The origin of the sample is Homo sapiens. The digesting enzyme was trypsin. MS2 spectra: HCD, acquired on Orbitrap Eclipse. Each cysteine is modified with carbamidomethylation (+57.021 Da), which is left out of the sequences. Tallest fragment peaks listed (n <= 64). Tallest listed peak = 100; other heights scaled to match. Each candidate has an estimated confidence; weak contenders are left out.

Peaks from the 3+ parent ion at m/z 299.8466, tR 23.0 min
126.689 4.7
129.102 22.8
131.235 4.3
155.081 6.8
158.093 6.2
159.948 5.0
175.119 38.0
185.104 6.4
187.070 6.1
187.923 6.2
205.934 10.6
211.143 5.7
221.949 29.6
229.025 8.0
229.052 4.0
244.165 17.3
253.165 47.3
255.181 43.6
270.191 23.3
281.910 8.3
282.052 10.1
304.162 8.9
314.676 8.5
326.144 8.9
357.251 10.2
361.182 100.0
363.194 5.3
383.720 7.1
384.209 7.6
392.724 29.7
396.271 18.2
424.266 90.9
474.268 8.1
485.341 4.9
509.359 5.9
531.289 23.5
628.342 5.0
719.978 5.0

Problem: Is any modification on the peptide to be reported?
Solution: No, there is none to report.

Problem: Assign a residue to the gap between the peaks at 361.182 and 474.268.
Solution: The spacing comes out at 113.086. That corresponds to leucine or isoleucine (L/I), residue mass 113.084.

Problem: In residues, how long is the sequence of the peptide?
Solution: Its length is 8 residues.

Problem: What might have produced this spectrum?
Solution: LRPGLGER 99%

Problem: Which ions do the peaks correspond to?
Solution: 155.081: PG internal, 158.093: y1-NH3, 175.119: y1, 187.070: GE internal, 253.165: b2-NH3, 270.191: b2, 304.162: y2, 314.676: y6^2, 361.182: y3, 383.720: y7-H2O^2, 384.209: y7-NH3^2, 392.724: y7^2, 396.271: a4, 424.266: b4, 474.268: y4, 531.289: y5, 628.342: y6

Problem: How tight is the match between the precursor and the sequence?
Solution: theoretical_mz=299.8470; error=-1.4 ppm.

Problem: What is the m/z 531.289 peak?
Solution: The identity of the m/z 531.289 peak is y5: the last 5 residues (GLGER), charge 1+.

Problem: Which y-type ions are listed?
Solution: y1, y2, y3, y4, y5, y6 and y7.